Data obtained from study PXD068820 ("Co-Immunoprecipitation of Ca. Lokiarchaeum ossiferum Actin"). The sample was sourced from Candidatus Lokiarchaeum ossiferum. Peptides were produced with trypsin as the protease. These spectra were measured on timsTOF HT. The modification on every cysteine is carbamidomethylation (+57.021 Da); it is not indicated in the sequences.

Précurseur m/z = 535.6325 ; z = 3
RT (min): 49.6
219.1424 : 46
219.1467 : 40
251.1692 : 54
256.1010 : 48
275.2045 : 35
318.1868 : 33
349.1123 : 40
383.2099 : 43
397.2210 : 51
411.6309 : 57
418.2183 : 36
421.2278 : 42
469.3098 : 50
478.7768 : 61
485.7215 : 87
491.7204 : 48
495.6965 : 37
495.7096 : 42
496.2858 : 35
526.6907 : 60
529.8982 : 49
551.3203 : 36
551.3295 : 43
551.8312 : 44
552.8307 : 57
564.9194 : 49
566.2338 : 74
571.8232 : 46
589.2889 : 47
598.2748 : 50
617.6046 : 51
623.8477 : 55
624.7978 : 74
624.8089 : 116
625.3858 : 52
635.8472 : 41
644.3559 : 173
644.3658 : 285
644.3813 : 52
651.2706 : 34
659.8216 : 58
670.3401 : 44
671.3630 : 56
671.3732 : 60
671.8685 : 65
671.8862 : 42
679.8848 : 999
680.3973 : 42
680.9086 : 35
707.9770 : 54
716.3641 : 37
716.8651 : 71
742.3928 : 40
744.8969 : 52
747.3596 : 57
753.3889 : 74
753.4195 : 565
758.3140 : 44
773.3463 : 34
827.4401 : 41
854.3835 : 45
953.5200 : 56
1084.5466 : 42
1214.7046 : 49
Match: VFAWSPIRELMKK
Probability correct: 90%
PTMs: none; Elemental formula: C76H121N19O17S; Cleavages seen: 5 of 12; Observed mass: 1603.876 Da
What each peak is:
219.1424 : 46 ?
219.1467 : 40 a2
251.1692 : 54 ?
256.1010 : 48 ?
275.2045 : 35 y2
318.1868 : 33 b3
349.1123 : 40 ?
383.2099 : 43 ?
397.2210 : 51 ?
411.6309 : 57 ?
418.2183 : 36 ?
421.2278 : 42 ?
469.3098 : 50 ?
478.7768 : 61 ?
485.7215 : 87 ?
491.7204 : 48 ?
495.6965 : 37 ?
495.7096 : 42 ?
496.2858 : 35 int. PIRE
526.6907 : 60 ?
529.8982 : 49 ?
551.3203 : 36 ?
551.3295 : 43 y9^2
551.8312 : 44 y9^2 iso1
552.8307 : 57 ?
564.9194 : 49 ?
566.2338 : 74 ?
571.8232 : 46 ?
589.2889 : 47 ?
598.2748 : 50 ?
617.6046 : 51 ?
623.8477 : 55 ?
624.7978 : 74 ?
624.8089 : 116 ?
625.3858 : 52 ?
635.8472 : 41 y10-17^2
644.3559 : 173 ?
644.3658 : 285 y10^2
644.3813 : 52 ?
651.2706 : 34 ?
659.8216 : 58 ?
670.3401 : 44 b6-18
671.3630 : 56 ?
671.3732 : 60 y11-17^2
671.8685 : 65 ?
671.8862 : 42 ?
679.8848 : 999 y11^2
680.3973 : 42 ?
680.9086 : 35 ?
707.9770 : 54 ?
716.3641 : 37 ?
716.8651 : 71 ?
742.3928 : 40 ?
744.8969 : 52 y12-17^2
747.3596 : 57 ?
753.3889 : 74 ?
753.4195 : 565 y12^2
758.3140 : 44 ?
773.3463 : 34 ?
827.4401 : 41 ?
854.3835 : 45 ?
953.5200 : 56 ?
1084.5466 : 42 ?
1214.7046 : 49 ?